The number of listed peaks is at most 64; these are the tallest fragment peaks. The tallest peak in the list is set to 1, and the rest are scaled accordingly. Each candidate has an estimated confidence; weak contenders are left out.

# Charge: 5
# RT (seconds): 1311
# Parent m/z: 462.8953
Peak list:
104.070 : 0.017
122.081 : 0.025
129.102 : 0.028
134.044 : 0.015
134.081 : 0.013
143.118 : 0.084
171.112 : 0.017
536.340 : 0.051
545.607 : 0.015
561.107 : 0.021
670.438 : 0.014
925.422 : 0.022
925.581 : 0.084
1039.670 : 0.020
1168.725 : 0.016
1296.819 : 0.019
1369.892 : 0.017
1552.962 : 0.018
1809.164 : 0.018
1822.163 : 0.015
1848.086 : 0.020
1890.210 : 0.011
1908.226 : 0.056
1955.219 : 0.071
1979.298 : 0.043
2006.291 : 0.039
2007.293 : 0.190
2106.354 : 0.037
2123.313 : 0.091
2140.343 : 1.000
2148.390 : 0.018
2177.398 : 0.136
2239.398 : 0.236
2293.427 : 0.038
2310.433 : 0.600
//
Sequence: AVGKNKRLTKGGKKGAKKKVVD (confidence 0.90)
PTMs: none; Elemental formula: C101H188N34O27; Precursor error: +0.8 ppm; Share of listed intensity explained: 73%; Backbone bonds with an ion: 5 of 21; Precursor neutral mass: 2309.440 Da; Order not shown by the fragments: G3-K4, N5-V20
Marked peaks:
- 134.04: y1+
- 143.12: a2+
- 171.11: b2+
- 1039.67: b20++
- 1955.22: y18+
- 2123.31: y20-NH3+
- 2140.34: y20+
- 2177.40: b21+
- 2239.40: y21+
- 2310.43: prec+

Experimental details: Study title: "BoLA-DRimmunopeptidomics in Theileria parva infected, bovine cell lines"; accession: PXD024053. Source species: Bos taurus. Immunopeptidomics of Theileria parva-infected bovine lymphocyte cell lines with defined BoLA genotypes, to identify parasite peptides presented by BoLA-I and BoLA-DR as candidate T-cell antigens. These runs hold BoLA-DR (ILA-21) eluted peptides from individual cell lines, split into pooled odd and even HPLC fractions. Prep note: protease digestion skipped.